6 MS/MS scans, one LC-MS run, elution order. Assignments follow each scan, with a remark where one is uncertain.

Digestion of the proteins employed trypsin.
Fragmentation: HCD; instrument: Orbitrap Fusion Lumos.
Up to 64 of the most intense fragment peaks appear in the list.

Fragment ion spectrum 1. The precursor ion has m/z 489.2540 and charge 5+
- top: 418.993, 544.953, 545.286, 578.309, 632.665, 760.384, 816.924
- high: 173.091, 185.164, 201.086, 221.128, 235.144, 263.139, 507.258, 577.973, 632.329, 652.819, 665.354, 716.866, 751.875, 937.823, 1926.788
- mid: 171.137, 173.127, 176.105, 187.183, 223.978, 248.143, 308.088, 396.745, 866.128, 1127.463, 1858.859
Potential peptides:
1. FTAEVYVLSKEEGGRHTPFFK (0.90)
Order not shown by the fragments: F1-E4, E11-P18, F19-K21
Identified fragments: 221.13 (y3(2+)), 652.82 (y11(2+)), 716.87 (y12(2+)), 760.38 (y13(2+)), 507.26 (y13(3+)), 816.92 (y14(2+)), 544.95 (y14(3+)), 577.97 (y15(3+)), 632.33 (y16(3+)), 665.35 (y17(3+)), 751.88 (y13-NH3(2+)), 173.09 (internal TA), 201.09 (internal AE), 235.14 (internal VY-CO), 263.14 (internal VY), 545.29 (y14(3+) 13C), 578.31 (y15(3+) 13C)

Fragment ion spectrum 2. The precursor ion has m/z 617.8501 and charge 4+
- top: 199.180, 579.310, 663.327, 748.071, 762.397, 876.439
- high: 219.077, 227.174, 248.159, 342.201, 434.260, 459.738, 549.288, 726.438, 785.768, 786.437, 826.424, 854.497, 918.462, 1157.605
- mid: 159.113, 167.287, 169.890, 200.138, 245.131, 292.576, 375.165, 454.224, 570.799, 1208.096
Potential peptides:
1. LLDMLAKGELKVPAINVNDSVTK (0.90)
Order not shown by the fragments: M4-V12, P13-I15, S20-V21, T22-K23
Identified fragments: 248.16 (y2), 434.26 (y4), 549.29 (y5), 663.33 (y6), 762.40 (y7), 876.44 (y8), 1157.61 (y11), 579.31 (y11(2+)), 748.07 (y21(3+)), 785.77 (y22(3+)), 227.17 (b2), 342.20 (b3), 570.80 (y11-NH3(2+)), 199.18 (a2), 200.14 (internal AK), 245.13 (internal ML)

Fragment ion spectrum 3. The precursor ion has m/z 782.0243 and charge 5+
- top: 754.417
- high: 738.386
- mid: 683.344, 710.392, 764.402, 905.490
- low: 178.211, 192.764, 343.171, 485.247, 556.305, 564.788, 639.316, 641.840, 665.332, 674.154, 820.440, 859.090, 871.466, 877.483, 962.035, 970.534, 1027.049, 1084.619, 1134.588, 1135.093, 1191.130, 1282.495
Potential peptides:
1. KAMLQDIAVLTGGQVISEEIGLSLETATLEHLGNAKR (0.60)
2. anything else (0.40)
Identified fragments: 820.44 (y15(2+)), 905.49 (y17(2+)), 962.04 (y18(2+)), 1134.59 (y21(2+)), 1191.13 (y22(2+)), 871.47 (b8), 970.53 (b9), 754.42 (b15-H2O(2+)), 1135.09 (y21(2+) 13C)

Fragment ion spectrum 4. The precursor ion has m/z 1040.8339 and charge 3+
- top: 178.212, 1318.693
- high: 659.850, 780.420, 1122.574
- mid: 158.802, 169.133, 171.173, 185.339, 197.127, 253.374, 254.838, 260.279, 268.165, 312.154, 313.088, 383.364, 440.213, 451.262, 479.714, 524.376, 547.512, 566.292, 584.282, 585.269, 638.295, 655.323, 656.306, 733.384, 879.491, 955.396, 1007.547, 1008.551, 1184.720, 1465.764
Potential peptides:
1. ATIANMAPEYGATC[Carbamidomethyl]GFFPVDQVTLDYLR (0.90)
Order not shown by the fragments: A1-F16, P18-V19, T23-L24, Y26-R28
Identified fragments: 451.26 (y3), 566.29 (y4), 780.42 (y6), 879.49 (y7), 1007.55 (y8), 1122.57 (y9), 1318.69 (y11), 659.85 (y11(2+)), 1465.76 (y12), 733.38 (y12(2+)), 268.17 (b3-H2O), 584.28 (b6-H2O), 585.27 (b6-NH3), 655.32 (b7-H2O), 656.31 (b7-NH3), 169.13 (internal PV-CO), 197.13 (internal PV), 312.15 (internal PVD), 440.21 (internal PVDQ)

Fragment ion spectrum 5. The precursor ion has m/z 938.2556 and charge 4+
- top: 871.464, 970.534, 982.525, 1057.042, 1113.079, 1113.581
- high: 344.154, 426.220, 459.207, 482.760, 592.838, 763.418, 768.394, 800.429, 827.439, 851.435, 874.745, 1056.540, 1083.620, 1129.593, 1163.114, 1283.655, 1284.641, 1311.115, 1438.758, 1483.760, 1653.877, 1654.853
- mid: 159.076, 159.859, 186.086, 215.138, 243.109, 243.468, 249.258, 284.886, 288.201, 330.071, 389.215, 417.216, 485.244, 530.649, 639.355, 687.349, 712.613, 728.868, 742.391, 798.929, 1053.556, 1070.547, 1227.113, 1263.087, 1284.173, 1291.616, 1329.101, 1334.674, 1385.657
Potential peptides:
1. KAMLQDIAVLTGGQVISEEIGLSLETATLEHLGNAK (0.90)
Order not shown by the fragments: K1-D6, G12-V15, S17-I20, S23-L24, E25-T26, T28-L29, H31-L32, G33-K36
Identified fragments: 389.22 (y4), 639.36 (y6), 768.39 (y7), 982.53 (y9), 1053.56 (y10), 1283.66 (y12), 1483.76 (y14), 742.39 (y14(2+)), 798.93 (y15(2+)), 1653.88 (y16), 827.44 (y16(2+)), 1056.54 (y20(2+)), 1113.08 (y21(2+)), 687.35 (b6), 800.43 (b7), 871.46 (b8), 970.53 (b9), 1083.62 (b10), 592.84 (b11(2+)), 763.42 (b15(2+)), 482.76 (y9-H2O(2+)), 159.08 (internal TG), 186.09 (internal GQ), 215.14 (internal LT), 243.11 (internal GGQ), 344.15 (internal TGGQ), 459.21 (internal ISEE), 1057.04 (y20(2+) 13C), 1113.58 (y21(2+) 13C)

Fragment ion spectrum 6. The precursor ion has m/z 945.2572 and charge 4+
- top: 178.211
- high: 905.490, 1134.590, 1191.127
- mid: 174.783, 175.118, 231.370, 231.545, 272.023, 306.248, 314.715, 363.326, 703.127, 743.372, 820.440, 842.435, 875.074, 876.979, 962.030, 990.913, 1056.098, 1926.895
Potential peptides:
1. AMLQDIAVLTGGQVISEEIGLSLETATLEHLGNAKR (0.90)
Order not shown by the fragments: A1-A7, L9-V14, S16-E18, S22-K35
Identified fragments: 175.12 (y1), 820.44 (y15(2+)), 876.98 (y16(2+)), 905.49 (y17(2+)), 962.03 (y18(2+)), 1134.59 (y21(2+)), 1191.13 (y22(2+)), 743.37 (b7), 842.44 (b8)